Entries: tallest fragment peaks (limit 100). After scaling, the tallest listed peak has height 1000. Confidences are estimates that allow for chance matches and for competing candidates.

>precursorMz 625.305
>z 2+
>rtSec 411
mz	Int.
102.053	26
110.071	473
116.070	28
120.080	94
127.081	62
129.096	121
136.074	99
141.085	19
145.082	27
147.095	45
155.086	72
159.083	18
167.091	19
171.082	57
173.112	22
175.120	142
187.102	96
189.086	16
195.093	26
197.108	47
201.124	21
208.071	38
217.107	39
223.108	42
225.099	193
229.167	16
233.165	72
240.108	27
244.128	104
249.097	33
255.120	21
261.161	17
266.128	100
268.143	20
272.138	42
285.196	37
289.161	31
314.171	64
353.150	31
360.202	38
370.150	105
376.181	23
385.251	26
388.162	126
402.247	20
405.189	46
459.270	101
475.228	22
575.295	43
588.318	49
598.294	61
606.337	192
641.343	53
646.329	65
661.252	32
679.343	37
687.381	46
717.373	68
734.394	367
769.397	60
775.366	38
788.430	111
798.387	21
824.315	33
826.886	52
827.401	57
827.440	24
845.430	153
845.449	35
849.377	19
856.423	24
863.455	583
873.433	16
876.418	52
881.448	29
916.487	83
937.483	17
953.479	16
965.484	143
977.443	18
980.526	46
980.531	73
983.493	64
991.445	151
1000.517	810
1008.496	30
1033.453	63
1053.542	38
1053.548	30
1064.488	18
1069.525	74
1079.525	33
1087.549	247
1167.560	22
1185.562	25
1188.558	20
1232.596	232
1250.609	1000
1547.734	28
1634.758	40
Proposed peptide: YSHQQFGLNR - 99%
Modifications: none
Elemental formula: C55H80N18O16
Calculated mass: 1248.6000 Da
Explained intensity: 25%
Observed mass: 1248.595 Da
Order not shown by the fragments: Y1-H3
Assignments: 110.07 = immonium H, 120.08 = immonium F, 136.07 = immonium Y, 175.12 = y1, 223.11 = a2, 272.14 = y2-NH3, 289.16 = y2, 370.15 = b3-H2O, 388.16 = b3, 402.25 = y3, 459.27 = y4, 606.34 = y5, 717.37 = y6-NH3, 734.39 = y6, 845.43 = y7-NH3, 1069.53 = y9-NH3

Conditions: Proteins were proteolysed with trypsin.